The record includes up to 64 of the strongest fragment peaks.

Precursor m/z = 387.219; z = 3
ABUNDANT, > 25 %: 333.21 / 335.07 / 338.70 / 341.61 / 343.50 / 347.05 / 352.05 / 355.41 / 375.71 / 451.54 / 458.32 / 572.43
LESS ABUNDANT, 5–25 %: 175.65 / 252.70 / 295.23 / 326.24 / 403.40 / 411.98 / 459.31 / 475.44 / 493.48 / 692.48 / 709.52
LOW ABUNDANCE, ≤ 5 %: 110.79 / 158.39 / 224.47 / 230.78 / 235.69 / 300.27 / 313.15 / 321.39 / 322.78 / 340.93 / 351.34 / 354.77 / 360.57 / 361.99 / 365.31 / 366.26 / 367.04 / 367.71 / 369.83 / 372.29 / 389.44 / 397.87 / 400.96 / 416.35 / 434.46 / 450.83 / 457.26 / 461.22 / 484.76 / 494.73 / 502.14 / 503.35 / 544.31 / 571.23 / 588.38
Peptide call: [TMT6plex]-LDNHLYR [98%]
Calculated monoisotopic mass: 1158.6348 Da
Explained intensity: 52%
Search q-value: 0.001
Protein match: Ribosomal protein L19 (PAPYR_10548, A0ABQ8U7J0)
Position in protein: 2330-2336
Species: Paratrimastix pyriformis
Matched peaks:
343.50 b1
352.05 y5^2
355.41 b4^2
411.98 b5^2
451.54 y3
458.32 b2
459.31 b2+i
493.48 b6^2
572.43 b3
588.38 y4
692.48 b4-NH3
709.52 b4

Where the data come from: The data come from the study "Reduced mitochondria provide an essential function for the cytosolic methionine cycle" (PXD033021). The sample derives from Paratrimastix pyriformis. The sample: material: cells; tmt channels: differential centrifugation subcellular fractions (LOPIT). Proteolysis was carried out with trypsin. The spectra come from Orbitrap Fusion, and fragmentation was by CID. Fragments were measured at unit resolution, so match them within 0.5 m/z.